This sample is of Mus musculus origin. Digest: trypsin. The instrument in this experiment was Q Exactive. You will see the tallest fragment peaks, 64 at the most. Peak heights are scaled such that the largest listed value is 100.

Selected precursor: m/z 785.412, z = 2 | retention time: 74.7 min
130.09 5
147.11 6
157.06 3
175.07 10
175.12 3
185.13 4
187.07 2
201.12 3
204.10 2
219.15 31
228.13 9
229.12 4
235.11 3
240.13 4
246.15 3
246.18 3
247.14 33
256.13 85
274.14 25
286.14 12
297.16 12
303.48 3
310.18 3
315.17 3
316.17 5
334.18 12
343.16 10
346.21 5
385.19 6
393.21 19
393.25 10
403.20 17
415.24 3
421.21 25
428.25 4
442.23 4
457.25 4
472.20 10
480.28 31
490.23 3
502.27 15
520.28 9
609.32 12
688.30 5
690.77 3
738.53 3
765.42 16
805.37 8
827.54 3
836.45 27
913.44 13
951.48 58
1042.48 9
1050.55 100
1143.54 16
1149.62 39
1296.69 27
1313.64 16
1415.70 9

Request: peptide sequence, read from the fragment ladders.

The precursor ion (m/z 785.412, charge 2+) has a neutral mass of 1568.809 Da.

y series, reading in from the C-terminus, initial value water plus a proton (19.018):
y1 147.11: +128.09 = K
y2 246.18: +99.07 = V
y3 393.25: +147.07 = F
y4 480.28: +87.03 = S
y5 609.32: +129.04 = E
y? 765.42: +156.10 = a mass that would fit R, or G + V
y? 836.45: +71.03 = A
y? 951.48: +115.03 = D
y? 1050.55: +99.07 = V
y? 1149.62: +99.07 = V
y? 1296.69: +147.07 = F
Delta (MH+ - last y): 273.13 = a mass that would fit C(+57.02) + L/I, or S + W

Stepping through the b ions from the N-terminus, beginning from a proton (1.007):
b2 175.07: +174.06 = tentatively S + S
b3 274.14: +99.07 = V
b4 421.21: +147.07 = F
b5 520.28: +99.07 = V

Together the steps give <174.06>VFVVDA<156.10>ESFVK, with each open stretch written as its mass.

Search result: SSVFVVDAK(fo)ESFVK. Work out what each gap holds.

174.06 = SS (calculated 174.064)
156.10 = K(fo) (calculated 156.090)
Total: 1568.809 Da calculated, 1568.809 Da from the precursor.

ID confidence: highly likely
Matched peaks:
y(1)-NH3: 130.09
y(1): 147.11
b(2)-H2O: 157.06
b(2): 175.07
DA internal: 187.07
VF-CO internal: 219.15
AK(fo) internal: 228.13
SF internal: 235.11
a(3): 246.15
y(2): 246.18
VF internal: 247.14
b(3)-H2O: 256.13
b(3): 274.14
K(fo)E internal: 286.14
SVF-H2O internal: 316.17
SVF internal: 334.18
DAK(fo) internal: 343.16
VFV internal: 346.21
a(4): 393.21
y(3): 393.25
b(4)-H2O: 403.20
b(4): 421.21
VDAK(fo) internal: 442.23
DAK(fo)E internal: 472.20
y(4): 480.28
b(5)-H2O: 502.27
b(5): 520.28
y(5): 609.32
y(6): 765.42
y(7): 836.45
y(8): 951.48
y(9): 1050.55
y(10): 1149.62
y(11): 1296.69